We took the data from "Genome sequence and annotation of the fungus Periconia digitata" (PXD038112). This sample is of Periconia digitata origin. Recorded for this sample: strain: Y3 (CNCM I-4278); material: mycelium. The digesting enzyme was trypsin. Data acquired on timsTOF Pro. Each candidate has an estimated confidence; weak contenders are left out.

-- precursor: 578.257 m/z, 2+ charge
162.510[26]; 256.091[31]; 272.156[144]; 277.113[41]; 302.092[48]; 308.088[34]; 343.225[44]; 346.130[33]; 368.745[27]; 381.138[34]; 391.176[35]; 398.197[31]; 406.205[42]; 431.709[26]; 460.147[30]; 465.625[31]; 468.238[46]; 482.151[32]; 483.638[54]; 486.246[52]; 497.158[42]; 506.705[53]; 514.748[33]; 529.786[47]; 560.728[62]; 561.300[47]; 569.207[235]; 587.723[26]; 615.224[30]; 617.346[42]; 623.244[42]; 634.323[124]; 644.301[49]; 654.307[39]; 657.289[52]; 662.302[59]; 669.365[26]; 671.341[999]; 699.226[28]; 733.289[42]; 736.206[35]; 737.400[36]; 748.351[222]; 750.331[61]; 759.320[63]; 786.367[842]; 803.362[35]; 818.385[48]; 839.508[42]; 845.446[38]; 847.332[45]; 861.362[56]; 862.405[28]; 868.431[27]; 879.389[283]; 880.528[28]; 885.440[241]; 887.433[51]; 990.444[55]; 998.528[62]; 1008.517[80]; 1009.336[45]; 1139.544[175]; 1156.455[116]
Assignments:
406.205 → y4
634.323 → y6 +EV
748.351 → y7 +N
879.389 → y8 +M
277.113 → b2 +FE
990.444 → y9-H2O
733.289 → b6-NH3
First choice: FEMNEVSGSR
Estimated confidence: highly likely
Mods: none; Share of listed intensity explained: 14%; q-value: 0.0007; Protein: DUF866 domain-containing protein (PDIGIT_LOCUS1427, A0A9W4U377); Location: 51-60; Taxon: Periconia digitata; Residues the ladder does not order: F1-E2, E5-V6, S7-R10
Likely interfering peptide: SALVDPNGEVR, charge 2, m/z 578.80; its peaks: b3 272.156, y6 671.341, y7 786.367, y8 885.440